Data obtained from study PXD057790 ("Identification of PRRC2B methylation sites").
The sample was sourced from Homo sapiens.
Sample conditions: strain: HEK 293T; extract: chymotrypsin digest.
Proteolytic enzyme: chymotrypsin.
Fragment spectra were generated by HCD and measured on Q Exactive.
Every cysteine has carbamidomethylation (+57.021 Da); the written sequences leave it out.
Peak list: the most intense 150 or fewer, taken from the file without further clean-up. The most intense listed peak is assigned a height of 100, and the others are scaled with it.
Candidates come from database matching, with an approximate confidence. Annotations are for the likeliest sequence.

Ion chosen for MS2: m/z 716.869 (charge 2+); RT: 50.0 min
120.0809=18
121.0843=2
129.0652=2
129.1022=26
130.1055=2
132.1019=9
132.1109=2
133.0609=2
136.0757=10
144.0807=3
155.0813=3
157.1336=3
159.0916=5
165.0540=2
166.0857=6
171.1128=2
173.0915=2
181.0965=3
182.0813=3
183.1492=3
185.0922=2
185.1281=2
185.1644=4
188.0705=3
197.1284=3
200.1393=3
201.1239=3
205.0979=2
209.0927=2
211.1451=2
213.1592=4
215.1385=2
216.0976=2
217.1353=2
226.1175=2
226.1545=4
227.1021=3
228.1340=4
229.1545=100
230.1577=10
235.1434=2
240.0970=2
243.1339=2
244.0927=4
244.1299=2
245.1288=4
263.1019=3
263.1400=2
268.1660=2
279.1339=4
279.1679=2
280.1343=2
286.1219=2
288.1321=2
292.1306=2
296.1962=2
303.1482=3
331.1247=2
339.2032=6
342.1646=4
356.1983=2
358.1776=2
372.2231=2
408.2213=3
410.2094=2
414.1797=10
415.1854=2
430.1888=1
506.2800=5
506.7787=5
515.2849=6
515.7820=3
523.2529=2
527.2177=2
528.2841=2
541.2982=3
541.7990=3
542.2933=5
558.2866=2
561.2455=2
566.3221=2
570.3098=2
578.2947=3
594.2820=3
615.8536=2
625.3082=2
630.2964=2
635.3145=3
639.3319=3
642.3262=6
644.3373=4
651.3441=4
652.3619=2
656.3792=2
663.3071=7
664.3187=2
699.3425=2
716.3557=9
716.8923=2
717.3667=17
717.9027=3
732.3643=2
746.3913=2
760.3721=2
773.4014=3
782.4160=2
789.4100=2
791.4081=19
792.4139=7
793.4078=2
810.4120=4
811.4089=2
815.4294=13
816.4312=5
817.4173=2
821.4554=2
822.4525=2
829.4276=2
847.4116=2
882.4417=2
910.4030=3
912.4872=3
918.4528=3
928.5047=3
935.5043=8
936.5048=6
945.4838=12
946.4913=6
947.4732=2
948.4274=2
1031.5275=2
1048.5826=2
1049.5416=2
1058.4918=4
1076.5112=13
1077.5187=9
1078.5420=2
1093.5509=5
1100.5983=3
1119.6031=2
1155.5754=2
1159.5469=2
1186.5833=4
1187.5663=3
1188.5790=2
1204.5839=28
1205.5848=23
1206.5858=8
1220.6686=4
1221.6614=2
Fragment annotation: 132.1019 [y1+], 229.1545 [y2+], 642.3262 [y6+], 947.4732 [y9+], 226.1545 [b2+], 644.3373 [b6+], 791.4081 [b7+], 945.4838 [b9+], 1076.5112 [b10+], 1204.5839 [b11+], 211.1451 [y2-H2O+], 339.2032 [y3-H2O+], 625.3082 [y6-NH3+], 773.4014 [b7-H2O+], 1186.5833 [b11-H2O+], 1187.5663 [b11-NH3+], 594.2820 [b11-NH3++], 155.0813 [internal PG], 217.1353 [internal FP-CO], 226.1175 [internal QP], 245.1288 [internal FP], 286.1219 [internal PGM], 358.1776 [internal PPY], 414.1797 [internal PGMQ], 120.0809 [imm(F)], 136.0757 [imm(Y)], 121.0843 [imm(F) M+1], 230.1577 [y2+ M+1], 415.1854 [internal PGMQ M+1], 792.4139 [b7+ M+1], 946.4913 [b9+ M+1], 1077.5187 [b10+ M+1], 1188.5790 [b11-NH3+ M+1], 1205.5848 [b11+ M+1], 1206.5858 [b11+ M+2]
Possible sequences:
#1 KPPYSAFPGMQPL, probability 99%
Modifications: none
Elemental formula: C68H101N15O17S
Monoisotopic mass: 1431.7221 Da
Explained intensity: 48%
Backbone bonds with an ion: 8 of 12
Protein's organism: Homo sapiens
Residues whose order the peaks leave open: K1-P2, P3-Y4, S5-A6, P8-G9